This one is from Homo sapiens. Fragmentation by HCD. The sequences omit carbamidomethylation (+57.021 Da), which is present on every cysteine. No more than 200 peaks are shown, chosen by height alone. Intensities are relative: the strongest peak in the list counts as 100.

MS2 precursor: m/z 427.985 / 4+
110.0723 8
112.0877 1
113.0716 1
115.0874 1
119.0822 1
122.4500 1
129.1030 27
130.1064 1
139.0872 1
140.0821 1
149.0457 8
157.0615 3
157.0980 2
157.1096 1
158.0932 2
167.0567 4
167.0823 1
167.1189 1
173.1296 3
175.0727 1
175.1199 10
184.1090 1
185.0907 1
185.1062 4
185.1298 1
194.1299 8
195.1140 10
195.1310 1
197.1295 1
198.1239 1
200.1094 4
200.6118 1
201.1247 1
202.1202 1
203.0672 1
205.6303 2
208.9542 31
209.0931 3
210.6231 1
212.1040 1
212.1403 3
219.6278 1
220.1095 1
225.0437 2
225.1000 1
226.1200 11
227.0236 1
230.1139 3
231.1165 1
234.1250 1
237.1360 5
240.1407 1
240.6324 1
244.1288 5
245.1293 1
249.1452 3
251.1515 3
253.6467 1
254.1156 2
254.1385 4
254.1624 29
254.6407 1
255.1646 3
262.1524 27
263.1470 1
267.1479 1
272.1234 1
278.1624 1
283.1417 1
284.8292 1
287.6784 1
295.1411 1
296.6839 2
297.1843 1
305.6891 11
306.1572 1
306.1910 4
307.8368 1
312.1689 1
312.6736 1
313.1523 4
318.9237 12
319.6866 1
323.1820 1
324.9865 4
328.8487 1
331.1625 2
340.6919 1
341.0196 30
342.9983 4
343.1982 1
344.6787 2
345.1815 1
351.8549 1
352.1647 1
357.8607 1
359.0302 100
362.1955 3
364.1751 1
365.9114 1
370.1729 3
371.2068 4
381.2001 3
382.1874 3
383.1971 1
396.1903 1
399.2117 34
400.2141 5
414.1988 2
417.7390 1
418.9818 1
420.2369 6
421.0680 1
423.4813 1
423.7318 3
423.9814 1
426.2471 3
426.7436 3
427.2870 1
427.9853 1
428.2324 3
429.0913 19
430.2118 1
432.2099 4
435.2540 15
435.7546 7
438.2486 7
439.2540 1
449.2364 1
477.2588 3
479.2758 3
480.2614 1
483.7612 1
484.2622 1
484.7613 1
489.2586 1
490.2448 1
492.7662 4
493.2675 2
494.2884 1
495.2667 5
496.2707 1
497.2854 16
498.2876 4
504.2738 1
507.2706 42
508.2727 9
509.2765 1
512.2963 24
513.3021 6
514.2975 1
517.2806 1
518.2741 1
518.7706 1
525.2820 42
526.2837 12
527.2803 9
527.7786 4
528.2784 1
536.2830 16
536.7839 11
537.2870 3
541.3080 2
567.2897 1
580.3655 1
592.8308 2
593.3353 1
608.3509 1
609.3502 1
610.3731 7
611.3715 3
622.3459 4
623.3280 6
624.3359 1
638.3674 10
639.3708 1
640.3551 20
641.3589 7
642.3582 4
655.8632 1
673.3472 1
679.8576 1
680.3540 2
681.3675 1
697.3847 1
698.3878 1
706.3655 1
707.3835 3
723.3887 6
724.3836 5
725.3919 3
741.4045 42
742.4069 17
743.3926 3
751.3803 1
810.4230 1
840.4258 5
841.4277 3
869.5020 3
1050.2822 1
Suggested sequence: PRPSSLSDKTQLHSR
Reliability: 99%
Alternative assignments: none
Mods: none | Theoretical neutral mass: 1707.9016 Da | Cleavages seen: 13 of 14 | Protein: Fermitin family homolog 3 (FERMT3, Q86UX7) | Taxon: Homo sapiens
What each peak is: {"110.0723": "imm(H)", "112.0877": "imm(R-NH3)", "157.0615": "int(SS-H2O)", "157.1096": "y1-H2O", "158.0932": "y1-NH3", "173.1296": "int(SL-CO)", "175.0727": "int(SS)", "175.1199": "y1", "200.1094": "y3²⁺", "200.6118": "y3²⁺ 13C", "201.1247": "int(SL)", "202.1202": "int(TQ-CO)", "203.0672": "int(SD)", "210.6231": "b4-H2O²⁺", "212.1040": "int(TQ-H2O)", "219.6278": "b4²⁺", "225.1000": "int(HS)", "230.1139": "int(TQ)", "231.1165": "int(TQ) 13C", "237.1360": "b2-NH3", "244.1288": "int(DK)", "245.1293": "int(DK) 13C", "251.1515": "int(LH)", "254.1156": "int(PSS-H2O)", "254.1385": "b5-H2O²⁺", "254.1624": "b2", "254.6407": "b5-H2O²⁺ 13C", "255.1646": "b2 13C", "262.1524": "y2", "263.1470": "b5²⁺", "272.1234": "int(PSS)", "312.1689": "y5-NH3²⁺", "313.1523": "int(SDK-H2O)", "319.6866": "b6²⁺", "328.8487": "y8³⁺", "331.1625": "int(SDK)", "343.1982": "int(TQL)", "345.1815": "int(DKT)", "357.8607": "y9³⁺", "371.2068": "y6²⁺", "381.2001": "y3-H2O", "382.1874": "y3-NH3", "399.2117": "y3", "400.2141": "y3 13C", "420.2369": "b4-H2O", "423.4813": "precursor-H2O⁴⁺", "423.7318": "precursor-NH3⁴⁺", "423.9814": "precursor-NH3⁴⁺ 13C", "426.2471": "y7-H2O²⁺", "427.9853": "precursor⁴⁺", "432.2099": "int(SDKT)", "435.2540": "y7²⁺", "435.7546": "y7²⁺ 13C", "438.2486": "b4", "439.2540": "b4 13C", "480.2614": "int(TQLH)", "483.7612": "y8-H2O²⁺", "484.2622": "y8-H2O²⁺ 13C", "484.7613": "y8-H2O²⁺ 13C2", "492.7662": "y8²⁺", "493.2675": "y8²⁺ 13C", "494.2884": "y4-H2O", "495.2667": "y4-NH3", "496.2707": "y4-NH3 13C", "497.2854": "a5", "498.2876": "a5 13C", "507.2706": "b5-H2O", "508.2727": "b5-H2O 13C", "509.2765": "b5-H2O 13C2", "512.2963": "y4", "513.3021": "y4 13C", "525.2820": "b5", "526.2837": "b5 13C", "527.2803": "y9-H2O²⁺", "527.7786": "y9-H2O²⁺ 13C", "528.2784": "y9-H2O²⁺ 13C2", "536.2830": "y9²⁺", "536.7839": "y9²⁺ 13C", "537.2870": "y9²⁺ 13C2", "592.8308": "y10²⁺", "593.3353": "y10²⁺ 13C", "610.3731": "a6", "611.3715": "a6 13C", "622.3459": "y5-H2O", "623.3280": "y5-NH3", "624.3359": "y5-NH3 13C", "638.3674": "b6", "639.3708": "b6 13C", "640.3551": "y5", "641.3589": "y5 13C", "642.3582": "y5 13C2", "655.8632": "b12²⁺", "679.8576": "y12²⁺", "707.3835": "b7-H2O", "723.3887": "y6-H2O", "741.4045": "y6", "742.4069": "y6 13C", "840.4258": "b8", "841.4277": "b8 13C", "869.5020": "y7"}